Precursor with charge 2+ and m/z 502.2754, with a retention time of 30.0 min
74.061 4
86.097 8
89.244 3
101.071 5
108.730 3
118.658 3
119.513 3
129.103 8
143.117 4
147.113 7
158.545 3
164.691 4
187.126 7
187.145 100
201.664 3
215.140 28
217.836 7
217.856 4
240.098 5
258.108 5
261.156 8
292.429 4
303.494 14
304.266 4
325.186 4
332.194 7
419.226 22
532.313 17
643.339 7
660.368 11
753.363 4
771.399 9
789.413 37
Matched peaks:
y1	147.113
y2	261.156
y3	332.194
y4	419.226
y5	532.313
y6	660.368
y7	789.413
b2	215.140
y1-H2O	129.103
y6-NH3	643.339
y7-H2O	771.399
a1	74.061
a2	187.145
internal EQ-H2O	240.098
internal EQ	258.108
imm(L/I)	86.097
imm(Q)	101.071
Assignment: TLEQLSANK (99%)
Modifications: none
Formula: C42H74N12O16
Precursor error: +1.7 ppm
Matched intensity: 79%
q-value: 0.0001
Precursor neutral mass: 1002.536 Da

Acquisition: The biological source of the sample is Drosophila melanogaster. Recorded for this sample: material: cultured cells; medium: Schneider's Drosophila medium; time: 48 h. Digest: trypsin. Peptides were fragmented with HCD and the spectra were recorded on Q Exactive HF.